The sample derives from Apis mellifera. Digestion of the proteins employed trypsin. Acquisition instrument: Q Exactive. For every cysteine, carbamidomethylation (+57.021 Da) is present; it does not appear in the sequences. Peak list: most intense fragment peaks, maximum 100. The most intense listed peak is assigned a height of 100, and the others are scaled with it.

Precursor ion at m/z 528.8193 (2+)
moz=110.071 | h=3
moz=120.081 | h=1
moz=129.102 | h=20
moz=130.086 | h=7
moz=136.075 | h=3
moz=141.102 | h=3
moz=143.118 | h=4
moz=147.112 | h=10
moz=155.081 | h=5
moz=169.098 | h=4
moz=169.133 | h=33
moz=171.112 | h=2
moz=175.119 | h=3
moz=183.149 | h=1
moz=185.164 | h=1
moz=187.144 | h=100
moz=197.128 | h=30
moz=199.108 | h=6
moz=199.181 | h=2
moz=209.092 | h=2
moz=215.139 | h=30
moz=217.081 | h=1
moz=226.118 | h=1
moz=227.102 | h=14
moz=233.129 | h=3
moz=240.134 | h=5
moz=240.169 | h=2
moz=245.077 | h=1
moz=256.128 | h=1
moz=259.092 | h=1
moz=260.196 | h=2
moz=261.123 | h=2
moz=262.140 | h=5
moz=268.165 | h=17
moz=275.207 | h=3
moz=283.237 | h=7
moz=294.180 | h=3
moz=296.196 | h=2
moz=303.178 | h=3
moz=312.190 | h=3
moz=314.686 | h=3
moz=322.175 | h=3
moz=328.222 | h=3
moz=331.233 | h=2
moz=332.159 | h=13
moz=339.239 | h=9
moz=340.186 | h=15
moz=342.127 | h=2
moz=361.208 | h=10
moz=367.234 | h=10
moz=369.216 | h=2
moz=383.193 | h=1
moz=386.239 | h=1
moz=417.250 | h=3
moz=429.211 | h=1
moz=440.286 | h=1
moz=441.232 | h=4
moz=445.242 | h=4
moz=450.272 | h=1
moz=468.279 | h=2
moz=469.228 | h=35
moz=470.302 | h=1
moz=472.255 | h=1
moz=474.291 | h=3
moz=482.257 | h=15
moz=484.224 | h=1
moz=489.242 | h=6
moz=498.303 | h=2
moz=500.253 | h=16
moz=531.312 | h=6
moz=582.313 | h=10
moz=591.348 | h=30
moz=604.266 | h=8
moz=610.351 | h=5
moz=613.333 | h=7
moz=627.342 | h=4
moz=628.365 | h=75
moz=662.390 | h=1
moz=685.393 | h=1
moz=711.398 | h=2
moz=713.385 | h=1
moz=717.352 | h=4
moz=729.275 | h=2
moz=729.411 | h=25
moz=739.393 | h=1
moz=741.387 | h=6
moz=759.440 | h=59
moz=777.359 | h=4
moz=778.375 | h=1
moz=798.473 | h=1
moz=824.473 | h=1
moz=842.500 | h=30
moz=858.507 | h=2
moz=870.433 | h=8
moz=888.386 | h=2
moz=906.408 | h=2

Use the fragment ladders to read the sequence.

The neutral mass calculated from the precursor m/z 528.8193 and charge 2+ is 1055.624 Da.

y series from the C-terminal end, starting value H2O + H+ (19.018):
y1 147.112: +128.094 = K
y2 262.140: +115.028 = D
y3 361.208: +99.068 = V
y4 474.291: +113.083 = L/I
y5 531.312: +57.021 = G
y6 628.365: +97.053 = P
y7 729.411: +101.046 = T
y8 842.500: +113.089 = L/I
Mass difference, last y ion to MH+: 214.13 = a gap that may be L/I + T (this step gives no order)

Reading the b ions from the N-terminus, with a proton (1.007) as the start:
b2 215.139: +214.132 = a gap that may be L/I + T (this step gives no order)
b3 328.222: +113.083 = L/I

What the steps support is (214.132 Da)LTPGLVDK; they leave the rest open. I and L are not distinguished.

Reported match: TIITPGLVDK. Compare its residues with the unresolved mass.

214.132: TI, 214.132 by calculation
Peptide mass: 1055.623 Da (calculated).

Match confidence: 0.99
Fragment assignments:
a2+ 187.144
y6+ 628.365
b2-H2O+ 197.128
b2+ 215.139
y8+ 842.500
y7+ 729.411
y1-H2O+ 129.102
internal-PGL 268.165
internal-PGLVD 482.257
internal-PGLV 367.234
y1+ 147.112
y3+ 361.208
y1-NH3+ 130.086
y5+ 531.312
internal-TP 199.108
y6-H2O+ 610.351
y2+ 262.140
internal-PG 155.081
internal-GL-CO 143.118
y6++ 314.686
y4+ 474.291
internal-ITP 312.190
internal-ITP-H2O 294.180
b3+ 328.222
internal-GL 171.112
y7-H2O+ 711.398
internal-TPG 256.128